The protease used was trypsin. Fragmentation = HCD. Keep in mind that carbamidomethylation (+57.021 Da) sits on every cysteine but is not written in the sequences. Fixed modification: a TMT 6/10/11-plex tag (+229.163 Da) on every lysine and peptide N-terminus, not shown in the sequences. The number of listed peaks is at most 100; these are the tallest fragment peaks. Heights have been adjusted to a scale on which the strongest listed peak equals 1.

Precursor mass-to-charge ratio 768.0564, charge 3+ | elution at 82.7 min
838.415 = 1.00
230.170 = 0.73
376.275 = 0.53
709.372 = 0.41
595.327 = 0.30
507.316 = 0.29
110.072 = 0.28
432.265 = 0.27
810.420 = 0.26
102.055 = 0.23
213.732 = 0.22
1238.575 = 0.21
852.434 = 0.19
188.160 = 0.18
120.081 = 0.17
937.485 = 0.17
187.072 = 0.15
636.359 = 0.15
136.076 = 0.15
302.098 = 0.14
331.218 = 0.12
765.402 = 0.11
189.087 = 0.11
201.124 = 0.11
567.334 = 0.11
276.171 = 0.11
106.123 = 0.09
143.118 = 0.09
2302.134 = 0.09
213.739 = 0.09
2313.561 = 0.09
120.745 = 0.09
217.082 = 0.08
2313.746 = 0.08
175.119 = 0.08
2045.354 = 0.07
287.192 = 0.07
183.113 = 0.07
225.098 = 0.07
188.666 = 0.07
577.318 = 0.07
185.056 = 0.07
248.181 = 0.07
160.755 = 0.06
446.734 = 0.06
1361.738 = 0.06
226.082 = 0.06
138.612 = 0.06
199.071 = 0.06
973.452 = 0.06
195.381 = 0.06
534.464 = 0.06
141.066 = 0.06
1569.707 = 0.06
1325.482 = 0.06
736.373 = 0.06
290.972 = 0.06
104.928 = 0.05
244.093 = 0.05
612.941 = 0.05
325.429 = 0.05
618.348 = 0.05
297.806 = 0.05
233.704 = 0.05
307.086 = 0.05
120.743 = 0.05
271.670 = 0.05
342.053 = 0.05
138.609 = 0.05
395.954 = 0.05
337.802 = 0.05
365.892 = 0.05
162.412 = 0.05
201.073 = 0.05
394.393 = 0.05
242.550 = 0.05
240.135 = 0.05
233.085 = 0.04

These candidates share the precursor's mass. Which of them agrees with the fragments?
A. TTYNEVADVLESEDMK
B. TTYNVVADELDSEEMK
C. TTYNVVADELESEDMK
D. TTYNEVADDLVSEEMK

TTYNEVADDLVSEEMK, labeled D.

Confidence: very strong
Fragment matches: b5 (838.415), intact tag (230.170), y1 (376.275), b4 (709.372), b3 (595.327), y2 (507.316), b2 (432.265), a5 (810.420), E immonium (102.055), b9 (1238.575), y5 (852.434), b6 (937.485), internal AD (187.072), y3 (636.359), Y immonium (136.076), internal ADD (302.098), b1 (331.218), y4 (765.402), internal SE-CO (189.087), a3 (567.334), internal SE (217.082), b3-H2O (577.318), internal NE-H2O (226.082), internal SE-H2O (199.071), internal NE (244.093), y3-H2O (618.348)